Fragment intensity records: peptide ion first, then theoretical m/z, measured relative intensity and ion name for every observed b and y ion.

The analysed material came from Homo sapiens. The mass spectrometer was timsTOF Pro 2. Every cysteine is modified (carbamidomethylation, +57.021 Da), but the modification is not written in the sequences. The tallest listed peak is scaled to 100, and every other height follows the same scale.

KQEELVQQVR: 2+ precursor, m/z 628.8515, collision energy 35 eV
257.161 / 100 [b(2)+]
402.246 / 38 [y(3)+]
515.246 / 18 [b(4)+]
530.305 / 22 [y(4)+]
628.330 / 29 [b(5)+]
629.373 / 62 [y(5)+]
727.398 / 12 [b(6)+]
742.457 / 22 [y(6)+]
871.500 / 28 [y(7)+]
1000.542 / 38 [y(8)+]
1082.584 / 4 [b(9)+]
1128.601 / 42 [y(9)+]

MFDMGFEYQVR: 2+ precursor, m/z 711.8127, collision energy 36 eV
274.187 / 33 [y(2)+]
279.116 / 38 [b(2)+]
394.143 / 100 [b(3)+]
402.246 / 72 [y(3)+]
565.309 / 22 [y(4)+]
582.205 / 34 [b(5)+]
694.352 / 44 [y(5)+]
841.420 / 30 [y(6)+]
898.442 / 85 [y(7)+]
1021.379 / 31 [b(8)+]
1029.482 / 18 [y(8)+]
1144.509 / 82 [y(9)+]
1291.578 / 23 [y(10)+]

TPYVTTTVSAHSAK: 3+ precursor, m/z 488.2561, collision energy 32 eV
305.182 / 100 [y(3)+]
362.171 / 49 [b(3)+]
442.241 / 50 [y(4)+]
461.239 / 69 [b(4)+]
513.278 / 46 [y(5)+]
600.310 / 9 [y(6)+]
663.335 / 21 [b(6)+]
681.357 / 21 [y(13)++]
699.378 / 34 [y(7)+]
800.426 / 65 [y(8)+]
901.474 / 26 [y(9)+]
1002.521 / 62 [y(10)+]

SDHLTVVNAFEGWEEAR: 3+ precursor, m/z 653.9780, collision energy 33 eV
433.722 / 38 [b(8)++]
453.209 / 67 [b(4)+]
469.241 / 84 [b(9)++]
504.241 / 51 [y(4)+]
512.230 / 56 [y(8)++]
554.257 / 34 [b(5)+]
653.325 / 82 [b(6)+]
690.321 / 35 [y(5)+]
747.342 / 63 [y(6)+]
752.394 / 74 [b(7)+]
866.437 / 45 [b(8)+]
876.385 / 100 [y(7)+]
937.474 / 71 [b(9)+]
1023.453 / 26 [y(8)+]
1084.542 / 24 [b(10)+]
1094.490 / 89 [y(9)+]
1270.606 / 24 [b(12)+]